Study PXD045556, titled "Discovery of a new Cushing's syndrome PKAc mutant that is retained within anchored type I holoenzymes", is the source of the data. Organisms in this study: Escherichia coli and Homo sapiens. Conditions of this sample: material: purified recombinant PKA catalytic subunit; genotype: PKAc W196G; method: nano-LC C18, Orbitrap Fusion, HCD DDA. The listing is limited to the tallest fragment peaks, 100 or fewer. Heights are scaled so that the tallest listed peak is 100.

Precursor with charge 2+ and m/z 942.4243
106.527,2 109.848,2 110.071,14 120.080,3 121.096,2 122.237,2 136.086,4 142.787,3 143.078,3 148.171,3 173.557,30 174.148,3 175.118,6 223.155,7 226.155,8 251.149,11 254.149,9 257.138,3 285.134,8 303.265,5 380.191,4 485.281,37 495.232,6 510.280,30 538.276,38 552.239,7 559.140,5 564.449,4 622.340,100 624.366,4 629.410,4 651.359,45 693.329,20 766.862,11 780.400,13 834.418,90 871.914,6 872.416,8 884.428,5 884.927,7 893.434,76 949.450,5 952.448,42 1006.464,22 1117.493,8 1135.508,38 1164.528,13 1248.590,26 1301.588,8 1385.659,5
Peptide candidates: {"AS[Phospho]IFHIEGDPDHPVNR": "99%"}
PTMs: phosphorylation on S2
Formula: C79H119N24O28P
Monoisotopic mass: 1882.8363 Da
Explained intensity: 81%
Bonds covered: 10 of 15
Measured neutral mass: 1882.834 Da
Explained peaks:
- 110.071: Imm-H
- 120.080: Imm-F
- 175.118: y1
- 223.155: int(HI-CO)
- 251.149: int(HI)
- 254.149: b3-H3PO4
- 257.138: int(FH-CO)
- 285.134: int(FH)
- 380.191: int(HIE)
- 485.281: y4
- 538.276: b5-H3PO4
- 622.340: y5
- 651.359: b6-H3PO4
- 693.329: y12(2+)
- 766.862: y13(2+)
- 780.400: b7-H3PO4
- 834.418: y7
- 893.434: parent-H3PO4(2+)
- 949.450: y8
- 952.448: b9-H3PO4
- 1006.464: y9
- 1117.493: y10-H2O
- 1135.508: y10
- 1164.528: b11-H3PO4
- 1248.590: y11
- 1301.588: b12-H3PO4
- 1385.659: y12